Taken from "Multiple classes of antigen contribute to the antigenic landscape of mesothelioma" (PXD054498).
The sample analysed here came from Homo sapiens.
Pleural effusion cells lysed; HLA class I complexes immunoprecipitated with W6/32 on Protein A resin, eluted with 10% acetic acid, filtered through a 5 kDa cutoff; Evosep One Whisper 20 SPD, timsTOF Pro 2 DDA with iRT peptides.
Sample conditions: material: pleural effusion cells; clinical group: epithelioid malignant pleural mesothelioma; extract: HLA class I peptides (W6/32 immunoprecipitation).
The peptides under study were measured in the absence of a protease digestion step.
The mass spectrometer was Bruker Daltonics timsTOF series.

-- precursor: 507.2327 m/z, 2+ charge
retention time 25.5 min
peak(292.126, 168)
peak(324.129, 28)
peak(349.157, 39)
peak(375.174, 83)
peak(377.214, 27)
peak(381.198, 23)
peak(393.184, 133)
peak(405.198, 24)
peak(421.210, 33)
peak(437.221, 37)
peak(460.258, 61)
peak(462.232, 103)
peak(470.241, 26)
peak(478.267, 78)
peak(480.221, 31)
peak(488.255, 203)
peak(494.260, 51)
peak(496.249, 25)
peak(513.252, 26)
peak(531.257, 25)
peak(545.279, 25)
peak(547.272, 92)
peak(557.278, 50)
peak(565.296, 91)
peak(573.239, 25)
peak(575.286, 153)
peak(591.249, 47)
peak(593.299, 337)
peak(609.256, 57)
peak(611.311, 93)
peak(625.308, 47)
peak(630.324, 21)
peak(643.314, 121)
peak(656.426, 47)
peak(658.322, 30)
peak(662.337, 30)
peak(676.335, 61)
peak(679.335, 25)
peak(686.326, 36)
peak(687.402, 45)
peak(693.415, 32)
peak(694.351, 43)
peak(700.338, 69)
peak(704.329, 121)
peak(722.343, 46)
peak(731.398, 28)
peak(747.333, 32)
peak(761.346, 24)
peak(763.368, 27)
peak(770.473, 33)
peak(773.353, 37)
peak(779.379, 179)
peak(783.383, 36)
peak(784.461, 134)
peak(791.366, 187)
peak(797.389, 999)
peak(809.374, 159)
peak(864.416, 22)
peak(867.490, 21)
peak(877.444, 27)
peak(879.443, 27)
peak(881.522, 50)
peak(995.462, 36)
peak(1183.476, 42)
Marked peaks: y2 +SW = 292.126 | y5 +HTL = 643.314 | y6 +G = 700.338 | y7 +P = 797.389 | b6 = 609.256 | b7 +L = 722.343 | b8 +S = 809.374 | y4-H2O = 488.255 | y5-H2O = 625.308 | y7-H2O = 779.379 | b6-H2O = 591.249 | b7-H2O = 704.329 | b8-H2O = 791.366 | a7 = 694.351 | TPGH internal = 393.184 | PGHTLS internal = 593.299
Candidate peptides:
1. DTPGHTLSW (confidence 0.99)
Modified residues: none; Molecular formula: C45H64N12O15; Precursor neutral mass: 1012.451 Da